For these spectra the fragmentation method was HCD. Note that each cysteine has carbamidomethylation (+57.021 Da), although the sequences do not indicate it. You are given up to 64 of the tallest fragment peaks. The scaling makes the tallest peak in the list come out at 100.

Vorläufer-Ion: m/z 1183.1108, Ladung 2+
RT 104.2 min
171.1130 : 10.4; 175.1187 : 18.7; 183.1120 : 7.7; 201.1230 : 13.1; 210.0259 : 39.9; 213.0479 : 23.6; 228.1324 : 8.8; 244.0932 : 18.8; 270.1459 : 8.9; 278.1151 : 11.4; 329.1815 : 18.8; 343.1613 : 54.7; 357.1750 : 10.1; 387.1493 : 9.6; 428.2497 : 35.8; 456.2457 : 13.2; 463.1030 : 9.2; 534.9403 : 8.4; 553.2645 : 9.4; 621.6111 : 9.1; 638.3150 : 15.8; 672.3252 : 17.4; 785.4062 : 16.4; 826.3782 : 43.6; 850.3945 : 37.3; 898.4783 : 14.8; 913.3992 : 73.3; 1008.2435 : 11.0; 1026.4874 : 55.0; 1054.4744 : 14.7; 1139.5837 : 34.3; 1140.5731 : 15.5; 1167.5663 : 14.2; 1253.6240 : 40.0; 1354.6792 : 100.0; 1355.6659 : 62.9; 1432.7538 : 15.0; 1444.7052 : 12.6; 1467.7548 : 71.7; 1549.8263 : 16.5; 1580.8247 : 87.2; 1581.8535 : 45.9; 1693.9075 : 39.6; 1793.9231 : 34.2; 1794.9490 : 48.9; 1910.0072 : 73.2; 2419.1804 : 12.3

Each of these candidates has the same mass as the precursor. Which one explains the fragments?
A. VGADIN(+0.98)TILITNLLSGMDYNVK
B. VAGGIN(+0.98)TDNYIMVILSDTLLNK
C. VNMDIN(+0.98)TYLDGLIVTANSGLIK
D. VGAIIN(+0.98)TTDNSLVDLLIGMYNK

Candidate A. Ion matches (b and y): 18 for A, 2 for B, 0 for C and 1 for D.

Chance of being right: 0.90
Explained peaks: 638.3150 = y5, 826.3782 = y7 +GM, 913.3992 = y8 +S, 1026.4874 = y9 +L, 1139.5837 = y10 +L, 1253.6240 = y11 +N, 1354.6792 = y12 +T, 1467.7548 = y13 +I, 1580.8247 = y14 +L, 1693.9075 = y15 +I, 1794.9490 = y16 +T, 1910.0072 = y17 +N(+0.98), 228.1324 = b3 +VGA, 343.1613 = b4 +D, 456.2457 = b5 +I, 672.3252 = b7 +N(+0.98)T, 785.4062 = b8 +I, 898.4783 = b9 +L, 553.2645 = b6-H2O, 428.2497 = a5, 183.1120 = internal LS-H2O, 201.1230 = internal LS, 244.0932 = internal GAD, 278.1151 = internal YN, 329.1815 = internal ITN, 357.1750 = internal GADI